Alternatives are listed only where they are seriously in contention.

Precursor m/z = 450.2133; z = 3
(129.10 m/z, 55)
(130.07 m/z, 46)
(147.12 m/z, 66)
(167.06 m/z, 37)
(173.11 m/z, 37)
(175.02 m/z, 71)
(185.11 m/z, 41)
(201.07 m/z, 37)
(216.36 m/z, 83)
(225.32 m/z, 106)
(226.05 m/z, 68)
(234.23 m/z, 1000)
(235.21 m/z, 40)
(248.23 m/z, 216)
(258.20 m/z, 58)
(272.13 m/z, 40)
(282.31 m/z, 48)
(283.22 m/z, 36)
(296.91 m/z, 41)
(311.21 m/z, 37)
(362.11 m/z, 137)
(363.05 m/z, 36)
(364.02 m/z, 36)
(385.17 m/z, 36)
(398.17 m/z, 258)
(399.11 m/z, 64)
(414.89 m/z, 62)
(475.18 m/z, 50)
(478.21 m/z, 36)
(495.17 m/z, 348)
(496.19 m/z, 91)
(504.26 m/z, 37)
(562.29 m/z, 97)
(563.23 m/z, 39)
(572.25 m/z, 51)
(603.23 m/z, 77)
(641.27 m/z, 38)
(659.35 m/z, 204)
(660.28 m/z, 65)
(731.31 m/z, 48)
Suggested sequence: DRGS[Phospho]PPPSLSQK, secure
Modified residues: phosphorylation on S4
Mass error: -0.2 ppm
Share of listed intensity explained: 44%
From protein: Protein PIMREG (Pimreg, Q8BFY7)
Protein positions: 125-136
Species: Mus musculus
Precursor neutral mass: 1347.618 Da
Assigned peaks: 129.10: y(1)-H2O, 147.12: y(1), 248.23: b(5)-H3PO4++, 272.13: b(2), 311.21: b(3)-H2O, 362.11: y(3), 363.05: y(3) iso1, 398.17: b(4)-H3PO4, 399.11: b(4)-H3PO4 iso1, 475.18: y(4), 478.21: b(4)-H2O, 495.17: b(5)-H3PO4, 562.29: y(5), 563.23: y(5) iso1, 659.35: y(6), 660.28: y(6) iso1

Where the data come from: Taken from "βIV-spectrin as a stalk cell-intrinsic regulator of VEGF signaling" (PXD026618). The sample material stems from Mus musculus. Conditions of this sample: material: endothelial cells; extract: phosphopeptide enrichment, TiO2. Instrument | Orbitrap Fusion Lumos. MS2 resolution: low (0.5 m/z tolerance).